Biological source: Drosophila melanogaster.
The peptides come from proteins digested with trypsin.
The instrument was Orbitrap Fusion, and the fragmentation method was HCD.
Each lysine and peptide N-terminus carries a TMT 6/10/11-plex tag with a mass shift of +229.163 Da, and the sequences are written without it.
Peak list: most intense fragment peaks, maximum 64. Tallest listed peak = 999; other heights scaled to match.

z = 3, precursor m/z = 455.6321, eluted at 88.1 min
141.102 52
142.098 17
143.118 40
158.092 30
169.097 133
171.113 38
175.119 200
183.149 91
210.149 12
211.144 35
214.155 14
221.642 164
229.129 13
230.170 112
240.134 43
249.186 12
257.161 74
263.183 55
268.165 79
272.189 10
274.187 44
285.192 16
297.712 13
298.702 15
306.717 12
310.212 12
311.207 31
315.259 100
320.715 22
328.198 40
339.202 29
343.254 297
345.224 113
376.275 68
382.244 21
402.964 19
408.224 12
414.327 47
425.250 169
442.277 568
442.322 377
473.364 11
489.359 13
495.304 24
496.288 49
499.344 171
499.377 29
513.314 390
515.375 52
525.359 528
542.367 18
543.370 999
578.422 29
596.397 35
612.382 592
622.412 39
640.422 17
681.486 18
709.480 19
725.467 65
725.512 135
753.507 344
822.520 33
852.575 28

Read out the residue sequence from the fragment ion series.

Precursor record: m/z 455.6321 | charge 3+ | neutral mass 1363.874 Da.

y series read C-terminus first; origin at water plus a proton (19.018):
y1 175.119: +156.101 = R
y2 274.187: +99.068 = V
y3 345.224: +71.037 = A
y4 442.277: +97.053 = P
y5 513.314: +71.037 = A
y6 612.382: +99.068 = V
y7 725.467: +113.085 = L/I
y8 822.520: +97.053 = P
The whole peptide (MH+) lies 542.36 above the last y ion, matching a gap that this step does not resolve

For the b series, read from the N-terminus and start from a proton (1.007):
b1 343.254: +342.247 = L/I with the terminal +229.16
b2 442.322: +99.068 = V
b3 543.370: +101.048 = T
b4 640.422: +97.052 = P
b5 753.507: +113.085 = L/I
b6 852.575: +99.068 = V

The peptide that matches is LVTPIVAPAVR, with a calculated mass of 1363.875 Da. The ladders do not distinguish L from I.

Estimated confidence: secure, 99%
Peak labels: 141.102 is internal AP-CO | 143.118 is internal VA-CO | 158.092 is y1-NH3+ | 169.097 is internal AP | 171.113 is internal VA | 175.119 is y1+ | 183.149 is internal PI-CO | 211.144 is internal PI | 221.642 is y4++ | 230.170 is intact tag | 240.134 is internal APA | 257.161 is y5++ | 268.165 is internal VAP | 274.187 is y2+ | 310.212 is internal PIV | 315.259 is a1+ | 328.198 is y3-NH3+ | 339.202 is internal VAPA | 343.254 is b1+ | 345.224 is y3+ | 414.327 is a2+ | 425.250 is y4-NH3+ | 442.277 is y4+ | 442.322 is b2+ | 496.288 is y5-NH3+ | 513.314 is y5+ | 515.375 is a3+ | 525.359 is b3-H2O+ | 543.370 is b3+ | 612.382 is y6+ | 622.412 is b4-H2O+ | 640.422 is b4+ | 725.467 is y7+ | 725.512 is a5+ | 753.507 is b5+ | 822.520 is y8+ | 852.575 is b6+